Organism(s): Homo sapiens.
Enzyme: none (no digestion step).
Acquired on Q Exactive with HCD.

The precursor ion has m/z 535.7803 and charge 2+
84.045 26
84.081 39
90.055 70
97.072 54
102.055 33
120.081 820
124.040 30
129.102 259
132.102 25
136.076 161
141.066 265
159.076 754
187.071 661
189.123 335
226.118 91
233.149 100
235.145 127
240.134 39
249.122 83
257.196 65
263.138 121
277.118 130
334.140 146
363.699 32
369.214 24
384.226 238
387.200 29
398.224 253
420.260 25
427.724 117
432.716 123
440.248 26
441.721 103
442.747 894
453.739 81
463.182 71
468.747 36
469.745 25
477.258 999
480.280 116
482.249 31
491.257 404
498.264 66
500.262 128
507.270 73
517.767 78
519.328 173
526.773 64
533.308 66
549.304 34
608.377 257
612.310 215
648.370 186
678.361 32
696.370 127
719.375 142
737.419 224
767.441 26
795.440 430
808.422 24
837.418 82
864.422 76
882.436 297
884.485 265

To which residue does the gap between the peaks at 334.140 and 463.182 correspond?
Peak-to-peak difference 129.042; matches glutamate (E), residue mass 129.043.

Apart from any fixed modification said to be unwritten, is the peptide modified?
No, none to report.

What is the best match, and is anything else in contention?
1) GEFEKKYVA, near certain, 99%

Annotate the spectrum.
y1 90.06
y2 189.12
y4 480.28
y5 608.38
y6 737.42
y6^2 369.21
y7 884.49
y7^2 442.75
y8^2 507.27
b2 187.07
b3 334.14
b4 463.18
b6 719.38
b7 882.44
b7^2 441.72
b8^2 491.26
y8-H2O^2 498.26
b7-H2O 864.42
b7-H2O^2 432.72
b8-H2O^2 482.25
a2 159.08
prec-H2O^2 526.77
int YV-CO 235.15
int EF-CO 249.12
int KK 257.20
int YV 263.14
int EF 277.12
int KKY 420.26
int KKYV 519.33
int FEKK 533.31
int EKKY 549.30
E-H2O immonium 84.05
K-NH3 immonium 84.08
E immonium 102.06
F immonium 120.08
Y immonium 136.08

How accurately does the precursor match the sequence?
The theoretical m/z is 535.7795, which gives an error of +1.5 ppm.

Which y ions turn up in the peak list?
y1, y2, y4, y5, y6, y7 and y8.